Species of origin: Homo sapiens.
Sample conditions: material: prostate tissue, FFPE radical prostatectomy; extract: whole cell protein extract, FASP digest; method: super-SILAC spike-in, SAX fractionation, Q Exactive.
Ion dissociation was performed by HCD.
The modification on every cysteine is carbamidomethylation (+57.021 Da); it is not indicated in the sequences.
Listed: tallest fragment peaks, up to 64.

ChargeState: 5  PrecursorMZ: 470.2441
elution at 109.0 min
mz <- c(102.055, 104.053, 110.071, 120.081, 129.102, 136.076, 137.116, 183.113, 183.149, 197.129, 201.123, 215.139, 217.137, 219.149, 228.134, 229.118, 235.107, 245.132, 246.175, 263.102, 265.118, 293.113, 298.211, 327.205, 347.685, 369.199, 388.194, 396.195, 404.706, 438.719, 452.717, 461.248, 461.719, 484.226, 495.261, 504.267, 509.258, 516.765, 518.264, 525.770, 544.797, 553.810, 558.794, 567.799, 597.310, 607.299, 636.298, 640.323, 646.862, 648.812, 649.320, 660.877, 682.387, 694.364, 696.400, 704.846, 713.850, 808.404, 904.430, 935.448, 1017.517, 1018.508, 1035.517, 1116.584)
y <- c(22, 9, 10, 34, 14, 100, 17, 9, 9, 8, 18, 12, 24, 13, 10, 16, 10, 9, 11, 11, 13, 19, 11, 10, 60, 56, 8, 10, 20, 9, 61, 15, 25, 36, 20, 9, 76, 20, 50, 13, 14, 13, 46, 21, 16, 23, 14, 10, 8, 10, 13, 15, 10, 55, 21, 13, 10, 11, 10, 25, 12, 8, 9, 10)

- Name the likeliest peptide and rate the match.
  EGAIHREELVYELNPLDHRG
Confidence: confident, 99%

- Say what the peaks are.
  102.055 is a1, 110.071 is imm H, 136.076 is imm Y, 201.123 is internal LD-CO, 228.134 is internal LN, 229.118 is internal LD, 265.118 is internal YE-CO, 293.113 is internal YE, 347.685 is y6²⁺, 369.199 is y3, 388.194 is b7-H2O²⁺, 396.195 is y7-NH3²⁺, 404.706 is y7²⁺, 452.717 is b8-H2O²⁺, 461.248 is y8²⁺, 461.719 is b8²⁺, 484.226 is y4, 509.258 is b9-H2O²⁺, 516.765 is y9-H2O²⁺, 518.264 is b9²⁺, 525.770 is y9²⁺, 558.794 is b10-H2O²⁺, 567.799 is b10²⁺, 597.310 is y5, 607.299 is y10²⁺, 640.323 is b11-H2O²⁺, 694.364 is y6, 704.846 is b12-H2O²⁺, 713.850 is b12²⁺, 808.404 is y7, 904.430 is b8-H2O, 1017.517 is b9-H2O, 1035.517 is b9, 1116.584 is b10-H2O

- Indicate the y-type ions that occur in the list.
  y3, y4, y5, y6, y7, y8, y9 and y10.

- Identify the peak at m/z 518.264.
  m/z 518.264 is due to b9²⁺, that is, the first 9 residues (EGAIHREEL), charge 2+.

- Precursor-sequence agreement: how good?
  The deviation from the calculated m/z of 470.2416 is +5.3 ppm.